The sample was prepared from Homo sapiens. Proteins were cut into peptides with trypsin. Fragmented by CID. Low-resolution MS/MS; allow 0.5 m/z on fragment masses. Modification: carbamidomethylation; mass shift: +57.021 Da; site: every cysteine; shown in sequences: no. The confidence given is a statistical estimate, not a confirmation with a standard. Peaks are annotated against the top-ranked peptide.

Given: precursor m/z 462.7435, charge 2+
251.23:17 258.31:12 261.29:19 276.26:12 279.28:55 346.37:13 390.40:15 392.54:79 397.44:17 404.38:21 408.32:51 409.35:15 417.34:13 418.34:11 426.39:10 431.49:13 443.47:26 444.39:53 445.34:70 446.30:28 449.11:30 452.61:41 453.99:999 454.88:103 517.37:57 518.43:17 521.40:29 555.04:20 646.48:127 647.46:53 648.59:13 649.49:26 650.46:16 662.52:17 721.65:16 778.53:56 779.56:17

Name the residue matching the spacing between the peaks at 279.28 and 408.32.
The separation is 129.04, consistent with glutamate (E) at residue mass 129.04.

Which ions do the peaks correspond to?
517.37 = y4 | 646.48 = y5 +E | 279.28 = b2 +YD | 408.32 = b3 +E | 778.53 = b6 +KNK | 453.99 = precursor-H2O^2 | 409.35 = b3 isotope | 647.46 = y5 isotope | 779.56 = b6 isotope

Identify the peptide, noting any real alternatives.
YDEKNKK [0.85]

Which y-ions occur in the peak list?
y4 and y5.

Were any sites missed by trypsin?
The chain stayed uncut after K4 and K6, which makes 2.

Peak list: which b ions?
b2, b3 and b6.

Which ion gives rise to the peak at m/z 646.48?
Identity of m/z 646.48: y5 - the last 5 residues (EKNKK), charge 1+.